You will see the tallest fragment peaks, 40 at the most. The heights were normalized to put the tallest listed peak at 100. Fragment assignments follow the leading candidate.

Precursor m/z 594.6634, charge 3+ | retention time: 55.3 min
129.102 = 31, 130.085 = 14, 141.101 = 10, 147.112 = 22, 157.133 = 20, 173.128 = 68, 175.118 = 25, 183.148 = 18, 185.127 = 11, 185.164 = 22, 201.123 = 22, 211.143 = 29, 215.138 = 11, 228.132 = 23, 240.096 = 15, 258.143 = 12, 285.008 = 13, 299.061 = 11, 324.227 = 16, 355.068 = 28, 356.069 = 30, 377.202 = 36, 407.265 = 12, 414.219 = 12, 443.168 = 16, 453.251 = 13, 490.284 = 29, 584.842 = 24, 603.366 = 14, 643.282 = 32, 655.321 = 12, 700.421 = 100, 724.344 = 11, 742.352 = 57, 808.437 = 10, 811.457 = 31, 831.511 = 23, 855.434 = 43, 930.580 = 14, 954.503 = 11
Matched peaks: 147.112 y1; 377.202 y3; 490.284 y4; 603.366 y5; 700.421 y6; 201.123 b2; 643.282 b6; 742.352 b7; 855.434 b8; 954.503 b9; 129.102 y1-H2O; 130.085 y1-NH3; 258.143 y2-H2O; 811.457 y7-NH3; 724.344 b7-H2O; 173.128 a2; 183.148 int. PL-CO; 211.143 int. PL; 215.138 int. LT; 228.132 int. VQ; 324.227 int. PLL; 443.168 int. SM[+15.9949]HA
Sequences that fit: {"SLSM[+15.9949]HAVLVQPLLTEK": "99%"}
Monoisotopic mass: 1780.9757 Da; Error: -4.1 ppm; Bond coverage: 10 of 15; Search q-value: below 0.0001; Source protein: Large ribosomal subunit protein uL23 (rplW, A0A0K2G9I7); Residues: 2-17; Precursor neutral mass: 1780.968 Da; Order not fixed by the main ion series: S1-L2, S3-A6, T14-E15

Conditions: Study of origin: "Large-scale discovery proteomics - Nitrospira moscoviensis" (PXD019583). organism=Nitrospira moscoviensis. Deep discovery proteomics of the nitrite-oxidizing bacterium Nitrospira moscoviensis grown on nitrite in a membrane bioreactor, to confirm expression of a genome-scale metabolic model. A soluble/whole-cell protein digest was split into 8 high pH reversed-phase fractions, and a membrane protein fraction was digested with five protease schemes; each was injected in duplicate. Experimental condition: run type: fraction series; strain: M-1; genome: NZ_CP011801.1; material: cells; medium: NOB mineral salts medium with nitrite; setting: membrane bioreactor, steady state; extract: soluble protein fraction, high pH reversed-phase fractionated; fraction: high pH fraction 6. Protease: trypsin. Mass spectrometer used: Q Exactive.